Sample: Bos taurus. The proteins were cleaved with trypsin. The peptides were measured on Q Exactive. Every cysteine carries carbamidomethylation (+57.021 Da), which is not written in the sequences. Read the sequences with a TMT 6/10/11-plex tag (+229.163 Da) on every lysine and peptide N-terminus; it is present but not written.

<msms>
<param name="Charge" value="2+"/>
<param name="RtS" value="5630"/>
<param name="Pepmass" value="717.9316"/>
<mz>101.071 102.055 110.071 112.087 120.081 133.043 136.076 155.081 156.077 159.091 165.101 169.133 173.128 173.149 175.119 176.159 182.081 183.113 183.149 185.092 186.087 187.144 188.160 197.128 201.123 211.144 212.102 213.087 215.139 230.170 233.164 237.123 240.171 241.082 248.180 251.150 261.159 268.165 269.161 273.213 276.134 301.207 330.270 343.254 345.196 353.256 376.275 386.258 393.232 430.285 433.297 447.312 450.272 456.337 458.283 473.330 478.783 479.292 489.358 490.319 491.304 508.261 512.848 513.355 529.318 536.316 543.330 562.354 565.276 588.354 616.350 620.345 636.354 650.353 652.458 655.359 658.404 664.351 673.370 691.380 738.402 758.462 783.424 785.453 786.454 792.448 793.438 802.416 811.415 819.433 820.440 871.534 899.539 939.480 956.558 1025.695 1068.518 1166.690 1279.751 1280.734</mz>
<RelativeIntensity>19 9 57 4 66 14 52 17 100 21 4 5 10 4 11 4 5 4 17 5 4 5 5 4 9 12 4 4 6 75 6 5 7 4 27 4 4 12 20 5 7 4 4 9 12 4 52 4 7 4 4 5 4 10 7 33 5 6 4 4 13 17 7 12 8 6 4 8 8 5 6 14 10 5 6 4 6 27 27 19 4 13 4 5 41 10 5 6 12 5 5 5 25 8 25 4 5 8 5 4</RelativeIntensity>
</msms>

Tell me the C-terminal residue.
Histidine [H].

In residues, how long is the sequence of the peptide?
12 amino acid residues.

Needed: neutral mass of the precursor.
Computed: 1433.849 Da. Method: (m/z − 1.00728) × 2.

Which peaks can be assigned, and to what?
* 156.077 = y1 +H
* 269.161 = y2 +I
* 479.292 = y4 +PL
* 536.316 = y5 +G
* 345.196 = b1 +D
* 458.283 = b2 +I
* 529.318 = b3 +A
* 616.350 = b4 +S
* 673.370 = b5 +G
* 786.454 = b6 +L
* 899.539 = b7 +I
* 956.558 = b8 +G
* 1166.690 = b10 +PL
* 251.150 = y2-H2O
* 655.359 = b5-H2O
* 430.285 = a2
* 588.354 = a4
* 758.462 = a6
* 268.165 = IGP internal
* 110.071 = H immonium
* 230.170 = intact tag

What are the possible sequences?
1. DIASGLIGPLIH | 0.99

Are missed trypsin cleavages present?
None.

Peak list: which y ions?
y1, y2, y4 and y5.

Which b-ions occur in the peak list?
b1, b2, b3, b4, b5, b6, b7, b8 and b10.

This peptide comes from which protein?
ferroxidase (CP, A0A3Q1NJB1), residues 188 to 199.